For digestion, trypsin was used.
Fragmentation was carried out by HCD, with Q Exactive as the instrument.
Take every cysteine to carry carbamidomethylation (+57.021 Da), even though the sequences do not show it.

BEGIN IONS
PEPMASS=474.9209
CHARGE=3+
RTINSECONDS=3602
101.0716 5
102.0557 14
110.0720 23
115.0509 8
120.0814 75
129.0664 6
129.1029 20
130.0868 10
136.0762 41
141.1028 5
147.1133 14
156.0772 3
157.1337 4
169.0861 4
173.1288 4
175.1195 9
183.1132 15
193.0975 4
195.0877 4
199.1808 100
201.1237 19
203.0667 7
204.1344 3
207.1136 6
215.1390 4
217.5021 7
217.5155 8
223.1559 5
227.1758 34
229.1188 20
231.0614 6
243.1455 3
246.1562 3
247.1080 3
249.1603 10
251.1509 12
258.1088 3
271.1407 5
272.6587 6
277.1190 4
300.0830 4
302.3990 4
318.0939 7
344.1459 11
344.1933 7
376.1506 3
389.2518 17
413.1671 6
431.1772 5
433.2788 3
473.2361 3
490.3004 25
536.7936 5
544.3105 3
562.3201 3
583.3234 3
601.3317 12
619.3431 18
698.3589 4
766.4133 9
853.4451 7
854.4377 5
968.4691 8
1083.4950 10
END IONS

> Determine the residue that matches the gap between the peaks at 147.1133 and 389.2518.
The peaks are 242.1385 apart, matching lysine (K) with a diglycine remnant of ubiquitin with residue mass 242.1379.

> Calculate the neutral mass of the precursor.
1421.741 Da, calculated as (m/z − 1.00728) × 3.

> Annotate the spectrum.
imm. E at 102.0557, imm. F at 120.0814, y1-H2O at 129.1029, y1-NH3 at 130.0868, y1 at 147.1133, a2 at 199.1808, internal-LD-CO at 201.1237, internal-DS at 203.0667, b2 at 227.1758, internal-LD at 229.1188, internal-DD at 231.0614, internal-FE at 277.1190, internal-DDS-H2O at 300.0830, internal-DDS at 318.0939, internal-LDD at 344.1459, internal-TK(+114.04) at 344.1933, y2 at 389.2518, internal-LDDS at 431.1772, internal-ETK(+114.04) at 473.2361, y3 at 490.3004, y4-H2O at 601.3317, y4 at 619.3431, y5 at 766.4133, y6 at 853.4451, y7 at 968.4691, y8 at 1083.4950

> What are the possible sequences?
LLLDDSFETK(+114.04)K
Probability: 99%

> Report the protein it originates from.
Phosphatidylinositol 4-phosphate 3-kinase C2 domain-containing subunit alpha (PIK3C2A, O00443), residues 103 to 113.